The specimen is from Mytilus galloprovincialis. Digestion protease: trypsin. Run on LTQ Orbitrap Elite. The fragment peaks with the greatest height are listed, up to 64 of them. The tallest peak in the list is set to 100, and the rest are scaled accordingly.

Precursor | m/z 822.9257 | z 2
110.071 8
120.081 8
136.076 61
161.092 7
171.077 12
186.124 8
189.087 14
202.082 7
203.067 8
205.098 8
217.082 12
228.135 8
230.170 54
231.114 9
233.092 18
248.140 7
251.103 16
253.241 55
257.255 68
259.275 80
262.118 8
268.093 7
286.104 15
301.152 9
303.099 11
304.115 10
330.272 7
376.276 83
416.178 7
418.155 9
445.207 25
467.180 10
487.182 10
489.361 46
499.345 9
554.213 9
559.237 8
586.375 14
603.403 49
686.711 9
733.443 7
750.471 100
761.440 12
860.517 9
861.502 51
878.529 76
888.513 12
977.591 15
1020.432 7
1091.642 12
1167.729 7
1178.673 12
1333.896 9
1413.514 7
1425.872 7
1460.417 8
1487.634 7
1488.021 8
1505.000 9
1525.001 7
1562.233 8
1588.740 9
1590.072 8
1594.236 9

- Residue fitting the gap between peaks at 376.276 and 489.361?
  The gap equals 113.085 and corresponds to leucine or isoleucine (L/I), which has a residue mass of 113.084.

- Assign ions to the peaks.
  {"imm(F)": 120.081, "imm(Y)": 136.076, "internal ST-CO": 161.092, "internal ST-H2O": 171.077, "internal ST": 189.087, "internal SN": 202.082, "internal DS": 203.067, "internal TD": 217.082, "internal VQ": 228.135, "whole tag": 230.170, "b2-H2O": 233.092, "b2": 251.103, "internal FN": 262.118, "internal STD-H2O": 286.104, "internal SNV": 301.152, "internal STD": 304.115, "y1": 376.276, "internal DSNV": 416.178, "internal TDSN": 418.155, "b4": 467.180, "y2": 489.361, "b5": 554.213, "y3-NH3": 586.375, "y3": 603.403, "y4-NH3": 733.443, "y4": 750.471, "y5-NH3": 861.502, "y5": 878.529, "y6": 977.591, "y7": 1091.642, "y8": 1178.673}

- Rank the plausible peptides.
  YSTDSNVQFNLK[TMT6plex]
Confidence in the match: 0.99

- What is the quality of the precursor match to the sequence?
  Theoretical m/z 822.9252; mass error +0.6 ppm.

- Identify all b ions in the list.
  b2, b4 and b5.